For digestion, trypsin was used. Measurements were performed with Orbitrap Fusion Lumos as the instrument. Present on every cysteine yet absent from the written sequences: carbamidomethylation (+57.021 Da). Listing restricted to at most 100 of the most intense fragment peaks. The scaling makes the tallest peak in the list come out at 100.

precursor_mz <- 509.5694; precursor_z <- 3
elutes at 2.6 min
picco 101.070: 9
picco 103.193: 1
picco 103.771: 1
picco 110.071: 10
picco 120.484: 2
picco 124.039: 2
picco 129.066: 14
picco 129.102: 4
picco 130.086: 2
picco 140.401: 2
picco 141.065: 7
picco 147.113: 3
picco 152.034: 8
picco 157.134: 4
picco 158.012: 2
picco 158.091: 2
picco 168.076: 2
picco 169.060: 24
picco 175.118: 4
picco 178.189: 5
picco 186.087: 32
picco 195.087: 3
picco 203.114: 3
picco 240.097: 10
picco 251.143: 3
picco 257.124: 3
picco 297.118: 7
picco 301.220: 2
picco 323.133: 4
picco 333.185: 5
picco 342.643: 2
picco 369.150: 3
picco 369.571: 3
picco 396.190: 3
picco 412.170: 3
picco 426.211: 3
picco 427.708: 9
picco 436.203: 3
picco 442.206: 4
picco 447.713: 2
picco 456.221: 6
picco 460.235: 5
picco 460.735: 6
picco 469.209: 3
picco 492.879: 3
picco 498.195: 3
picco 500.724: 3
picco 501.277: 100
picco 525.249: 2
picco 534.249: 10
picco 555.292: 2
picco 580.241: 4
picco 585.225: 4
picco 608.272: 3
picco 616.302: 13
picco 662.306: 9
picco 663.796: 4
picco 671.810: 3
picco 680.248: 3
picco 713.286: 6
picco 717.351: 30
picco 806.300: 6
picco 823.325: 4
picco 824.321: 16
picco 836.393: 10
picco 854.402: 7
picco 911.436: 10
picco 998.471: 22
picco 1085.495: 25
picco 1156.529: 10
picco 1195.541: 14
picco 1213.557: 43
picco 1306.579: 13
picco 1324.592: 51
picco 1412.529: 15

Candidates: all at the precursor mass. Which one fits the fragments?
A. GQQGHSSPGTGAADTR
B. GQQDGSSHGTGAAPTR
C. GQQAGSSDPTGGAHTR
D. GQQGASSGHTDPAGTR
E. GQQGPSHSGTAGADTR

It is D, GQQGASSGHTDPAGTR.

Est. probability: 0.99
Fragment assignments:
immonium Q 101.070
immonium H 110.071
internal-GA 129.066
a2 158.091
b2-H2O 168.076
b2-NH3 169.060
y1 175.118
b2 186.087
internal-GH 195.087
y5²⁺ 251.143
internal-QQ 257.124
b3-NH3 297.118
y3 333.185
internal-SSGH 369.150
y8²⁺ 427.708
b5 442.206
y9-NH3²⁺ 447.713
y9²⁺ 456.221
y5 501.277
y11-H2O²⁺ 534.249
y6 616.302
y14-H2O²⁺ 662.306
y7 717.351
y8-H2O 836.393
y8 854.402
y9 911.436
y10 998.471
y11 1085.495
y12 1156.529
y13-H2O 1195.541
y13 1213.557
y14-NH3 1324.592